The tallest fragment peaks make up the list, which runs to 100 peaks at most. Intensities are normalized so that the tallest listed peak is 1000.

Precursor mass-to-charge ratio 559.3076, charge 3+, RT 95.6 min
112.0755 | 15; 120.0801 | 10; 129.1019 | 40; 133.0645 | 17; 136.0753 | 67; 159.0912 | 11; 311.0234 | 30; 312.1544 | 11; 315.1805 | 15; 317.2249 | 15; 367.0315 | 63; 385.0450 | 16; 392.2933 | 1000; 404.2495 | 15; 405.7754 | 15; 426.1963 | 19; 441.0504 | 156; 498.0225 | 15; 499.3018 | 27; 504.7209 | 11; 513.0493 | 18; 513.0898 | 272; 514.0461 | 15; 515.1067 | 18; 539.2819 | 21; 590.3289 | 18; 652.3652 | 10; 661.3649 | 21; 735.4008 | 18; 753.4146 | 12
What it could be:
1. NPVDILTYVAWKISG - 60%
2. NPVDILTYVAWKLSG - 30%
Neutral mass: 1674.901 Da
Explained peaks, assuming the first: 404.25 -> y4 | 590.33 -> y5 | 661.36 -> y6 | 426.20 -> b4 | 539.28 -> b5 | 652.37 -> b6 | 753.41 -> b7 | 735.40 -> b7-H2O | 136.08 -> immonium Y | 159.09 -> immonium W

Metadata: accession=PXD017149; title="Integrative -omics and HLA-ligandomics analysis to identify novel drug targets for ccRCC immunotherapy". Origin (species): Homo sapiens. Experimental condition: material: tumor tissue; clinical group: clear cell renal cell carcinoma; extract: HLA class II peptides (Tü39 and L243 immunoprecipitation). Digestion: none; peptides measured without protease treatment. Setup: LTQ Orbitrap, HCD.